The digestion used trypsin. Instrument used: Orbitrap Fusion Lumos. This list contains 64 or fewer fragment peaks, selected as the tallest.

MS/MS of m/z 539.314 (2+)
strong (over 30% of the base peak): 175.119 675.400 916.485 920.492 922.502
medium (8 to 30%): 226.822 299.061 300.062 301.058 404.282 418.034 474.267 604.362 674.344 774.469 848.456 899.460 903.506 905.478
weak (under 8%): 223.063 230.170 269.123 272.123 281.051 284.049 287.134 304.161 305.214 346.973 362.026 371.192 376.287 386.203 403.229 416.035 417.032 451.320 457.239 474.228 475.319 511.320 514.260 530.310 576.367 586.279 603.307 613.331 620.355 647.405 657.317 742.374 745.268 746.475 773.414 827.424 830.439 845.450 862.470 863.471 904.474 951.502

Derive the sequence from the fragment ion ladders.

Precursor m/z = 539.314, charge = 2+, neutral mass = 1076.613 Da.

y series, reading in from the C-terminus, initial value water plus a proton (19.018):
y1 175.119: +156.101 = R
y2 304.161: +129.042 = E
y3 403.229: +99.068 = V
y4 474.267: +71.038 = A
y5 603.307: +129.040 = E
y6 674.344: +71.037 = A
The gap from the last y ion to the whole peptide (MH+) is 403.28, which corresponds to V with the terminal +304.21

We read the b series from the N-terminus, starting from a proton (1.007):
b1 404.282: +403.275 = V with the terminal +304.21
b2 475.319: +71.037 = A
b3 604.362: +129.043 = E
b4 675.400: +71.038 = A
b5 774.469: +99.069 = V
b6 903.506: +129.037 = E
Delta mass, final b ion to full peptide (MH+ minus water): 156.10 = R

Result: [TMTpro]-VAEAVER, 1076.615 Da (calculated).

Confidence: 99%
Identified fragments:
675.400 b(4)
175.119 y(1)
474.267 y(4)
604.362 b(3)
774.469 b(5)
404.282 b(1)
674.344 y(6)
903.506 b(6)
475.319 b(2)
287.134 y(2)-NH3
376.287 a(1)
305.214 tag ion
371.192 internal AEAV
304.161 y(2)
272.123 internal AEA
603.307 y(5)
403.229 y(3)
386.203 y(3)-NH3
657.317 y(6)-NH3
530.310 parent-H2O^2
746.475 a(5)
457.239 y(4)-NH3
647.405 a(4)
586.279 y(5)-NH3
576.367 a(3)